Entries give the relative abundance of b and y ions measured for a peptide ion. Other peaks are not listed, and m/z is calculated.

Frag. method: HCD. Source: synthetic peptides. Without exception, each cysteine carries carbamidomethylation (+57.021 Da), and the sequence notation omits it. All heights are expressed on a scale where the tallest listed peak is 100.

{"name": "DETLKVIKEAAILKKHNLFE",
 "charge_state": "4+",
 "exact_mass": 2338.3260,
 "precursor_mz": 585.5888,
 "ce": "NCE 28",
 "productMz": [148.060,245.077,295.129,346.124,464.279,514.300,528.800,642.377,665.410,682.409,686.372,699.093,706.898,731.432,799.456,827.488,927.551],
 "rel": [39,17,12,4,100,4,4,7,6,23,9,39,14,12,5,5,26],
 "assignment": ["y1","b2","y2","b3","b8++","y13+++","b9++","y11++","y17+++","b18+++","b6","y18+++","y12++","b19+++","b7","y14++","b8"]}

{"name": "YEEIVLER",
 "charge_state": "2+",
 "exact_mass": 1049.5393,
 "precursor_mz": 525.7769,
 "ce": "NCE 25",
 "productMz": [175.119,258.661,293.113,304.162,379.724,417.246,422.156,444.245,516.314,535.240,629.398,634.308,747.392,758.441,887.483],
 "rel": [4,1,58,6,1,20,28,1,39,8,32,3,1,100,20],
 "assignment": ["y1","y4++","b2","y2","y6++","y3","b3","y7++","y4","b4","y5","b5","b6","y6","y7"]}

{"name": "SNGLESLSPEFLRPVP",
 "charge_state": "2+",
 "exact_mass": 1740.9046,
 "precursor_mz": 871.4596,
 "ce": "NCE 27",
 "productMz": [116.071,202.082,259.104,312.192,372.188,468.293,501.230,581.377,588.262,701.346,715.867,728.445,788.378,813.928,857.488,954.541,1014.474,1041.573,1154.657,1241.689,1370.731,1430.727],
 "rel": [3,6,24,6,12,13,11,7,7,7,2,8,9,7,3,100,2,98,20,38,27,7],
 "assignment": ["y1","b2","b3","y3","b4","y4","b5","y5","b6","b7","b13++","y6","b8","b15++","y7","y8","b10","y9","y10","y11","y12","b13"]}

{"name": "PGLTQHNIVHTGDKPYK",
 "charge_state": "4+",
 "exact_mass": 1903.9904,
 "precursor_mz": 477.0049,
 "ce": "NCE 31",
 "productMz": [147.113,155.081,268.166,310.176,317.669,366.533,369.213,374.690,400.216,404.714,407.229,431.233,457.565,470.249,473.243,480.767,497.272,500.264,522.777,532.615,535.324,546.618,549.296,579.319,586.969,603.320,634.331,636.341,650.351,704.870,707.372,748.374,808.420,945.479,960.526],
 "rel": [75,45,20,10,28,23,15,68,23,43,42,50,11,27,100,31,26,15,20,12,30,21,17,20,25,99,13,43,14,30,38,11,49,21,19],
 "assignment": ["y1","b2","b3","y2","b6++","b10+++","b4","b7++","b11+++","y7++","y3","b8++","b13+++","y12+++","y8++","b9++","b5","b14+++","y9++","b15+++","y4","y14+++","b10++","y10++","b16+++","y16+++","b6","y11++","y5","y12++","y6","b7","y7","y8","b9"]}

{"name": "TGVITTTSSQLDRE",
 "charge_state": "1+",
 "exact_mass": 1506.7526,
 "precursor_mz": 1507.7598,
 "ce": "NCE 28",
 "productMz": [304.162,419.188,532.273,660.331,834.395,935.443,1204.606,1250.622,1360.707],
 "rel": [100,4,5,4,4,5,4,4,16],
 "assignment": ["y2","y3","y4","y5","y7","y8","b12","y11","b13"]}

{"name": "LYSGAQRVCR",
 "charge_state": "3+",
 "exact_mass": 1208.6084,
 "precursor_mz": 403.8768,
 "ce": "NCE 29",
 "productMz": [175.119,277.155,335.150,359.693,364.187,395.211,423.722,434.218,467.238,548.769],
 "rel": [4,3,1,1,1,1,7,1,100,54],
 "assignment": ["y1","b2","y2","y5++","b3","y6++","y7++","y3","y8++","y9++"]}

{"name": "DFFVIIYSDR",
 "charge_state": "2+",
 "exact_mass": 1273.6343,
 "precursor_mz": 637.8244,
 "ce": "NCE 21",
 "productMz": [175.119,263.103,377.178,410.171,506.777,509.239,540.241,622.324,653.325,735.408,766.409,865.478,1012.546],
 "rel": [9,35,13,59,8,56,37,28,72,14,100,50,14],
 "assignment": ["y1","b2","y3","b3","y8++","b4","y4","b5","y5","b6","y6","y7","y8"]}

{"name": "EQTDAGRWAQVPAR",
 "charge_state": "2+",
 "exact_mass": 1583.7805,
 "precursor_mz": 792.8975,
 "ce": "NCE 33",
 "productMz": [175.119,246.156,258.108,343.209,442.277,520.791,556.310,570.336,613.823,641.373,664.347,728.376,758.343,827.452,944.422,1015.459,1143.518,1242.586,1410.676],
 "rel": [28,2,7,27,4,4,100,3,4,9,4,21,6,18,2,3,6,13,5],
 "assignment": ["y1","y2","b2","y3","y4","y9++","y10++","y5","y11++","y6","y12++","y13++","b7","y7","b8","b9","b10","b11","b13"]}

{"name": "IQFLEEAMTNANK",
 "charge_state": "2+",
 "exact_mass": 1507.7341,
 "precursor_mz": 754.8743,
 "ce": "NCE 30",
 "productMz": [147.113,242.150,261.156,332.193,389.218,446.236,502.302,547.283,678.324,749.361,878.404,1007.446,1120.530,1267.599],
 "rel": [2,100,14,3,39,10,3,23,17,24,29,50,35,70],
 "assignment": ["y1","b2","y2","y3","b3","y4","b4","y5","y6","y7","y8","y9","y10","y11"]}

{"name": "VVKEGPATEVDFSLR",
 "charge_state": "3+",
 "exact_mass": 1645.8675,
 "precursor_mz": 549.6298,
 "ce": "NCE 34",
 "productMz": [175.119,199.144,261.655,288.203,305.682,319.169,327.239,341.200,375.235,391.724,456.282,513.303,522.303,563.293,567.793,637.330,681.393,724.873,736.399,774.407,782.441,865.441,911.483,966.489,1037.526,1125.579,1134.579,1191.600,1320.643],
 "rel": [18,18,1,7,2,1,1,1,27,2,4,5,75,1,1,100,7,16,52,3,4,21,9,9,2,1,2,4,3],
 "assignment": ["y1","b2","y4++","y2","b6++","y5++","b3","b7++","y3","b8++","b4","b5","y4","b11++","y10++","y5","b7","y13++","y6","y14++","b8","y7","b9","y8","y9","b11","y10","y11","y12"]}

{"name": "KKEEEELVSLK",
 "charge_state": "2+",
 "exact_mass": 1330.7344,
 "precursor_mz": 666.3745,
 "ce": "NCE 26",
 "productMz": [147.113,257.197,260.197,347.229,386.240,446.297,515.282,536.780,559.381,593.322,602.327,644.325,688.424,773.368,817.467,886.452,946.509,985.520,1072.552,1075.552,1185.636,1203.647],
 "rel": [43,20,18,27,6,5,5,9,5,9,100,3,7,5,8,5,17,21,13,67,17,28],
 "assignment": ["y1","b2","y2","y3","b3","y4","b4","b9++","y5","b10++","y10++","b5","y6","b6","y7","b7","y8","b8","b9","y9","b10","y10"]}

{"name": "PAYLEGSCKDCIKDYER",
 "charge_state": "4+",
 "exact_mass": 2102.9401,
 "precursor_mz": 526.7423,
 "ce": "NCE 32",
 "productMz": [169.097,175.119,332.160,355.677,445.245,462.876,467.225,492.234,508.239,510.894,549.748,553.908,582.252,591.603,613.795,641.266,645.957,669.636,693.811,710.347,737.327,765.837,830.359,886.901],
 "rel": [86,50,30,13,30,15,40,19,36,32,17,24,65,29,38,18,35,66,38,50,23,84,100,71],
 "assignment": ["b2","y1","b3","y5++","b4","y10+++","y3","y7++","b13+++","y12+++","y8++","y13+++","y4","y14+++","y9++","b11++","y15+++","y16+++","y10++","y5","y11++","y12++","y13++","y14++"]}

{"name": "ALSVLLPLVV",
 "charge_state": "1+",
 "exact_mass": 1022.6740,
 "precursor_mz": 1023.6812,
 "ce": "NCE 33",
 "productMz": [185.128,217.155,272.160,371.229,427.292,484.313,540.376],
 "rel": [21,37,27,92,100,71,13],
 "assignment": ["b2","y2","b3","b4","y4","b5","y5"]}

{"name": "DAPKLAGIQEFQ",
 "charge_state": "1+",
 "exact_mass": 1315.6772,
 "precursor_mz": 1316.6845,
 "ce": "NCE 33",
 "productMz": [147.076,187.071,284.124,294.145,412.219,423.187,525.303,551.246,596.340,653.362,721.352,766.446,792.389,894.504,905.473,1023.547,1033.568,1130.620,1170.615,1201.658],
 "rel": [20,4,17,28,22,6,100,21,88,38,4,36,15,22,14,27,7,65,17,18],
 "assignment": ["y1","b2","b3","y2","b4","y3","b5","y4","b6","b7","y6","b8","y7","b9","y8","b10","y9","y10","b11","y11"]}